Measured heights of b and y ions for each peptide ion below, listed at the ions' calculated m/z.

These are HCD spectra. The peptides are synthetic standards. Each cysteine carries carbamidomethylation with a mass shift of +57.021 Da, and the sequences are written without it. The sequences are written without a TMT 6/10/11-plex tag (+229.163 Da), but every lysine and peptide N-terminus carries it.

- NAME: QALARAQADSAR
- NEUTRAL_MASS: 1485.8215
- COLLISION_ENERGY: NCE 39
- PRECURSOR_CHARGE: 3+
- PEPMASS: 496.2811
m/z (Th) & Abundance & assignment \\
577.828 & 100 & b9^2 \\
333.188 & 80 & y3 \\
621.344 & 64 & b10^2 \\
175.119 & 61 & y1 \\
429.266 & 34 & b2 \\
542.350 & 31 & b3 \\
656.862 & 26 & b11^2 \\
519.252 & 22 & y5 \\
718.348 & 20 & y7 \\
385.248 & 17 & b5^2 \\
565.307 & 17 & y11^2 \\
358.229 & 14 & b1 \\
647.311 & 14 & y6 \\
448.215 & 12 & y4 \\
613.387 & 12 & b4 \\
484.796 & 9 & b7^2 \\
246.156 & 8 & y2 \\
520.314 & 6 & b8^2 \\
529.789 & 4 & y10^2 \\
420.766 & 3 & b6^2 \\
473.247 & 3 & y9^2 \\
437.728 & 2 & y8^2 \\

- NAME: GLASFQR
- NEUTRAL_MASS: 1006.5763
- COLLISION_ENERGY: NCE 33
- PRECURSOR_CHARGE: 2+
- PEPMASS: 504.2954
m/z (Th) & Abundance & assignment \\
175.119 & 100 & y1 \\
558.345 & 64 & b4 \\
471.313 & 32 & b3 \\
705.413 & 32 & b5 \\
833.472 & 21 & b6 \\
400.276 & 18 & b2 \\
287.192 & 14 & b1 \\
608.315 & 11 & y5 \\
537.278 & 6 & y4 \\
303.178 & 5 & y2 \\
450.246 & 4 & y3 \\
721.399 & 4 & y6 \\

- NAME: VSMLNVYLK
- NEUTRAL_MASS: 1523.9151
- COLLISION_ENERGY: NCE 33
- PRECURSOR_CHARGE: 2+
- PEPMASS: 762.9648
m/z (Th) & Abundance & assignment \\
376.276 & 100 & y1 \\
329.239 & 90 & b1 \\
652.423 & 80 & y3 \\
774.438 & 72 & b5 \\
1196.691 & 69 & y8 \\
873.507 & 63 & b6 \\
660.395 & 54 & b4 \\
865.534 & 53 & y5 \\
547.311 & 50 & b3 \\
489.360 & 49 & y2 \\
416.271 & 40 & b2 \\
1036.570 & 39 & b7 \\
978.619 & 34 & y6 \\
751.492 & 33 & y4 \\
1149.654 & 30 & b8 \\
1109.659 & 16 & y7 \\

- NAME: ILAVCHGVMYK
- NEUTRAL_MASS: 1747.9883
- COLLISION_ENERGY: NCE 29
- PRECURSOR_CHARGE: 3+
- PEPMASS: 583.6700
m/z (Th) & Abundance & assignment \\
490.781 & 100 & b7^2 \\
540.315 & 83 & b8^2 \\
670.380 & 76 & y3 \\
826.469 & 54 & y5 \\
786.474 & 43 & b5 \\
539.339 & 41 & y2 \\
462.270 & 34 & b6^2 \\
626.444 & 27 & b4 \\
482.268 & 26 & y6^2 \\
605.836 & 26 & b9^2 \\
376.276 & 24 & y1 \\
769.448 & 23 & y4 \\
562.283 & 8 & y7^2 \\
963.528 & 6 & y6 \\
687.367 & 4 & b10^2 \\
703.878 & 4 & y10^2 \\
343.254 & 3 & b1 \\
923.533 & 2 & b6 \\

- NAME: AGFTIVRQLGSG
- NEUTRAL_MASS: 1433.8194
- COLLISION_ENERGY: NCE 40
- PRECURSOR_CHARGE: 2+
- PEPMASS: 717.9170
m/z (Th) & Abundance & assignment \\
719.429 & 100 & b5 \\
606.345 & 87 & b4 \\
301.207 & 42 & b1 \\
487.803 & 39 & b7^2 \\
505.297 & 36 & b3 \\
818.497 & 34 & b6 \\
358.229 & 29 & b2 \\
1134.627 & 29 & y11 \\
163.071 & 15 & y2 \\
930.537 & 14 & y9 \\
551.832 & 13 & b8^2 \\
617.337 & 13 & y6 \\
716.405 & 12 & y7 \\
1077.605 & 10 & y10 \\
829.489 & 8 & y8 \\
220.093 & 7 & y3 \\
608.374 & 6 & b9^2 \\
636.885 & 5 & b10^2 \\
680.401 & 5 & b11^2 \\
974.598 & 5 & b7 \\
461.235 & 4 & y5 \\
333.177 & 2 & y4 \\

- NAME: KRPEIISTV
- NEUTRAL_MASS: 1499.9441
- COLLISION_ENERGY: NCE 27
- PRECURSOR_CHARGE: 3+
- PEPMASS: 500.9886
m/z (Th) & Abundance & assignment \\
692.440 & 100 & b8^2 \\
641.916 & 98 & b7^2 \\
219.134 & 66 & y2 \\
118.086 & 64 & y1 \\
598.400 & 62 & b6^2 \\
485.316 & 24 & b4^2 \\
541.858 & 20 & b5^2 \\
306.166 & 12 & y3 \\
372.268 & 4 & b2^2 \\